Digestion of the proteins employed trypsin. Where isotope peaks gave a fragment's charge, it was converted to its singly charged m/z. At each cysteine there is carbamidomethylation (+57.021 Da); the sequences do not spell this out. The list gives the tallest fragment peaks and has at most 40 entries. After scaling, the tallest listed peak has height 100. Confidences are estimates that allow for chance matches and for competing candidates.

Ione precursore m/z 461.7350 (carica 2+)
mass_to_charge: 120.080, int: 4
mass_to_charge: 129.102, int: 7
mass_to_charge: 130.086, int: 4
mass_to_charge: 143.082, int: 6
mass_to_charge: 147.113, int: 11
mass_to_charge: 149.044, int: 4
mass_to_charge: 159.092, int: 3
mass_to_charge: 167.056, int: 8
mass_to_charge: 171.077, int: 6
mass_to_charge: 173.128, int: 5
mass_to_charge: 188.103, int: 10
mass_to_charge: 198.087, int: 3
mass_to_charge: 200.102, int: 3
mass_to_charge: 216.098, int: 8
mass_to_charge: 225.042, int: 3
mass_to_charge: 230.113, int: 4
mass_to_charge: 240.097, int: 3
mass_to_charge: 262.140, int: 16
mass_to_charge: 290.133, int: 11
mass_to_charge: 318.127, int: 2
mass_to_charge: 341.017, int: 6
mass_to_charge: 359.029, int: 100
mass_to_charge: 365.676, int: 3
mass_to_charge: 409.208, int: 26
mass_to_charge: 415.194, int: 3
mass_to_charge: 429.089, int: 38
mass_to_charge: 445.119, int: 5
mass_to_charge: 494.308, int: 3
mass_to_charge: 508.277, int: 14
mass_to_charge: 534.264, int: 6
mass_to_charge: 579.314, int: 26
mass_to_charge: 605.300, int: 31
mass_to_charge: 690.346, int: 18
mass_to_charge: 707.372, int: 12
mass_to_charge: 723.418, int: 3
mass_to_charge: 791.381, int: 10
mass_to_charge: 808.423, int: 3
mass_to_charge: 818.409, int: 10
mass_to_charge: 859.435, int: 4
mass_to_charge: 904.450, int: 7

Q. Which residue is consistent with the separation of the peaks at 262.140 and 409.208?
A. The residue mass of phenylalanine (F) is 147.068, which matches the gap of 147.068.

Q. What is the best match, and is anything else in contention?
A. NTQAVFDK
Posterior probability: 0.99
Next best: none

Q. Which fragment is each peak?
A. 120.080 immonium F | 129.102 y1-H2O | 130.086 y1-NH3 | 147.113 y1 | 188.103 a2 | 198.087 b2-H2O | 216.098 b2 | 262.140 y2 | 409.208 y3 | 415.194 b4 | 508.277 y4 | 579.314 y5 | 690.346 y6-NH3 | 707.372 y6 | 808.423 y7

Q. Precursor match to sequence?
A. Since the calculated m/z is 461.7351, the error works out to -0.2 ppm.